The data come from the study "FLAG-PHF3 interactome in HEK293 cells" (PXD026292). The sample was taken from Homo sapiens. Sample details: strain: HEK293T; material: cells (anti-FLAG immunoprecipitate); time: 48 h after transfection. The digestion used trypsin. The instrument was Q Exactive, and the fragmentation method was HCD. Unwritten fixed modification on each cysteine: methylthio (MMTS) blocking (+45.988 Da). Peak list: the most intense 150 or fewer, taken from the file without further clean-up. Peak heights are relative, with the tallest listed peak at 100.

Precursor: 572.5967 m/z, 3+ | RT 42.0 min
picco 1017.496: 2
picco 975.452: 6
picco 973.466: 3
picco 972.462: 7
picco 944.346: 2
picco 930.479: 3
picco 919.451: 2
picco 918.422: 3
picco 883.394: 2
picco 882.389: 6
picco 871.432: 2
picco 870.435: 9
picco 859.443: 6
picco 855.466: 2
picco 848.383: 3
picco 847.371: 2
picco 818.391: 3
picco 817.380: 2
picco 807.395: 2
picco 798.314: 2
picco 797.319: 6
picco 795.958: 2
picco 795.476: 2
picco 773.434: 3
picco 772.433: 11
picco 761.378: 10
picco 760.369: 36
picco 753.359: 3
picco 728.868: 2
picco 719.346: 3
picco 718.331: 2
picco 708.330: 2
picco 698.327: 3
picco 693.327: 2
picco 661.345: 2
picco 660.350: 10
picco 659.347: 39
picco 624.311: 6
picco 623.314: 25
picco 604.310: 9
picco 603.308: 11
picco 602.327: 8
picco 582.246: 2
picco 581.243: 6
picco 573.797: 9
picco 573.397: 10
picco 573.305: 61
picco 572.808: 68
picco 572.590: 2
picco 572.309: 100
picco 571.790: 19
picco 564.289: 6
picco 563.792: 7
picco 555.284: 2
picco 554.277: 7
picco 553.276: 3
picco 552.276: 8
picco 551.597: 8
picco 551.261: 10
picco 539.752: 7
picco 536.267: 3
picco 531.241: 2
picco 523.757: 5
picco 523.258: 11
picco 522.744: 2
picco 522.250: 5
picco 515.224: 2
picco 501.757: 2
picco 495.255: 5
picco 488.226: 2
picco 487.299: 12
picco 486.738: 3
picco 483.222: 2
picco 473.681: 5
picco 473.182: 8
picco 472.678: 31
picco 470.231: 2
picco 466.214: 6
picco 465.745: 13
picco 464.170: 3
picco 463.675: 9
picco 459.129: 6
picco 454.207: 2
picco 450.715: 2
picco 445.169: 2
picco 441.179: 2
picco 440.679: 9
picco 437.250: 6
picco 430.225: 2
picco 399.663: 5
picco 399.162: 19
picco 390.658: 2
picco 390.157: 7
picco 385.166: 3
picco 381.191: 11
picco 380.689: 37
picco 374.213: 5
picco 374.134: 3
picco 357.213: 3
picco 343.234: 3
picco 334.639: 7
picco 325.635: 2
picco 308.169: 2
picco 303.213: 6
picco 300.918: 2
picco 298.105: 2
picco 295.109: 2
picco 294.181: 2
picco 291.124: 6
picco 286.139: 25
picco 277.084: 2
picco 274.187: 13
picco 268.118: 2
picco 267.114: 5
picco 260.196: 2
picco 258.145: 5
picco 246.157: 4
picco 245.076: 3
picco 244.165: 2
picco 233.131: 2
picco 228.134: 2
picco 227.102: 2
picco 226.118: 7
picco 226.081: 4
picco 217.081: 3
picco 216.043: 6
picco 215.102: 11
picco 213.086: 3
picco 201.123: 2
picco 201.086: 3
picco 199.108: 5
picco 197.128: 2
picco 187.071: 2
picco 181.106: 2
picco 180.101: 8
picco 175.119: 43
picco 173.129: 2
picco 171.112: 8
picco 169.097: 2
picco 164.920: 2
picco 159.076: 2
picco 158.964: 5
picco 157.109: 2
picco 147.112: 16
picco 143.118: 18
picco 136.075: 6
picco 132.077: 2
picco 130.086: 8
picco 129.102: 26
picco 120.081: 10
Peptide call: DRGHDSEM[+15.9949]IGDLQAR [99%]
Mods: oxidation on M8 | Formula: C67H110N24O27S | Calculated mass: 1714.7693 Da | Precursor error: -0.6 ppm | Protein: Rho-associated protein kinase 1 (ROCK1, Q13464) | Residues: 616-630 | Taxon: Homo sapiens
Fragment assignments: 175.119 is y_1; 246.157 is y_2; 374.213 is y_3; 487.299 is y_4; 602.327 is y_5; 659.347 is y_6; 772.433 is y_7; 919.451 is y_8; 466.214 is b_4; 581.243 is b_5; 291.124 is b_5++; 334.639 is b_6++; 797.319 is b_7; 399.162 is b_7++; 944.346 is b_8; 472.678 is b_8++; 157.109 is y_1-H2O; 855.466 is y_8-CH4SO; 325.635 is b_6-H2O++; 390.157 is b_7-H2O++; 463.675 is b_8-H2O++; 464.170 is b_8-NH3++; 551.261 is precursor-CH4SO+++; 286.139 is int(IGD); 390.658 is b_7-H2O++ 13C; 399.663 is b_7++ 13C; 473.182 is b_8++ 13C; 473.681 is b_8++ 13C2; 551.597 is precursor-CH4SO+++ 13C; 582.246 is b_5 13C; 660.350 is y_6 13C; 773.434 is y_7 13C